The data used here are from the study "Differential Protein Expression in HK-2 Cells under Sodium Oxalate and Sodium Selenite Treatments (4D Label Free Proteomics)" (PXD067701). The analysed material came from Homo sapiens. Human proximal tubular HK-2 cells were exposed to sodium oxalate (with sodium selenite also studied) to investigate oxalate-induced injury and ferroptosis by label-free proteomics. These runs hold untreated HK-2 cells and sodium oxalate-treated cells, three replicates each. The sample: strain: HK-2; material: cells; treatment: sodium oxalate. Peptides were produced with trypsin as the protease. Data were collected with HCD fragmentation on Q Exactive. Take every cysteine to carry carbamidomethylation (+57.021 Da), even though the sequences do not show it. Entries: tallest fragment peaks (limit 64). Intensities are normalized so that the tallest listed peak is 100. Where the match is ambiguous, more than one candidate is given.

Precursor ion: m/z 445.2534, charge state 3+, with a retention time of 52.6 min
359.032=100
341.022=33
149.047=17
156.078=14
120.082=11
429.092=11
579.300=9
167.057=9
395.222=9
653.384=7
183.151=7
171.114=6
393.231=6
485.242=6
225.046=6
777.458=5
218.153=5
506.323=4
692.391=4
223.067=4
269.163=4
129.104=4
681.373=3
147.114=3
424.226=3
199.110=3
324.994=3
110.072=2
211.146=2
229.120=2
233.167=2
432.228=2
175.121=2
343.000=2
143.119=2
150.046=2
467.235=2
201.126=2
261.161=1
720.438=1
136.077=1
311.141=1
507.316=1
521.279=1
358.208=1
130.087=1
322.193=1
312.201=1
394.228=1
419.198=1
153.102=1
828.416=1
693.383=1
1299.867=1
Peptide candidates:
- KPDGSPVFIAFR (prob. 0.90)
Modified residues: none
Calculated monoisotopic mass: 1332.7190 Da
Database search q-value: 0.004
Protein: CD166 antigen (ALCAM, Q13740)
Protein positions: 60-71
Protein's organism: Homo sapiens
Precursor neutral mass: 1332.738 Da
Peptide ends: one end was not made by the enzyme
Order taken from the database: K1-S5, P6-V7
Ion assignments:
120.082  imm F
175.121  y1
322.193  y2
393.231  y3
467.235  b5-H2O
485.242  b5
506.323  y4
653.384  y5
681.373  b7